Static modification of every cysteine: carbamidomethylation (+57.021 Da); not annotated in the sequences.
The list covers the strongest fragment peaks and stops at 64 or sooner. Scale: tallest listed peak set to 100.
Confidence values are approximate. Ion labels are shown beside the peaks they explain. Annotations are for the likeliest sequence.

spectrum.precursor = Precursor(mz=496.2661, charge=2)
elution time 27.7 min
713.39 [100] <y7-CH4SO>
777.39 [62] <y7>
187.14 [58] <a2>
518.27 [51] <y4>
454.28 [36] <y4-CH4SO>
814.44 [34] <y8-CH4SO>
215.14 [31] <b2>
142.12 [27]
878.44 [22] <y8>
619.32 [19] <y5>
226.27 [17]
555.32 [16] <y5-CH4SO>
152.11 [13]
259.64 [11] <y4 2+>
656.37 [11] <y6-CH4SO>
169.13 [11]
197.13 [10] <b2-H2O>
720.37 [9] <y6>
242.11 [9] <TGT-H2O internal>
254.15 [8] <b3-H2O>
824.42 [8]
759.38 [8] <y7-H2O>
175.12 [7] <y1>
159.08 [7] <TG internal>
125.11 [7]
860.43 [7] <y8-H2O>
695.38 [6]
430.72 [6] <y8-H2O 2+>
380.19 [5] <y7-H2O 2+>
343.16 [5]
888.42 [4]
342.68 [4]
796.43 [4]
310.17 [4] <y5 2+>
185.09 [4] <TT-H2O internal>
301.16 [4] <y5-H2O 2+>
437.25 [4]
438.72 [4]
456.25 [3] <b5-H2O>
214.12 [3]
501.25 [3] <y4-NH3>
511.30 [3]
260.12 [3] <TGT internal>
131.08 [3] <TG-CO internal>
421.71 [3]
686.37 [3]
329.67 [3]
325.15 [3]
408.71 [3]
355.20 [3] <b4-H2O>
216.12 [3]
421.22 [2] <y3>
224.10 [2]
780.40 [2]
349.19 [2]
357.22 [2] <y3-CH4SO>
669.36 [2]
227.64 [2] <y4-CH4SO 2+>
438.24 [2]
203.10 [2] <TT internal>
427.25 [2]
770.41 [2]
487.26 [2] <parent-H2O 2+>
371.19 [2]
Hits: {"LTGTTPVM[Oxidation]R": "99%"}
Modified residues: oxidation on M8; Theoretical neutral mass: 990.5168 Da; Precursor error: +0.8 ppm; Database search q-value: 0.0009; Residues whose order the peaks leave open: V7-M8

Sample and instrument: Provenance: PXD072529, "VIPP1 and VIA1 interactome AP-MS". The study's record names Synechocystis sp. PCC 6803 and Chlamydomonas reinhardtii. Recorded for this sample: extract: co-immunoprecipitation eluate, in-gel trypsin digest. The proteins had been digested by trypsin. How were the ions fragmented? By HCD.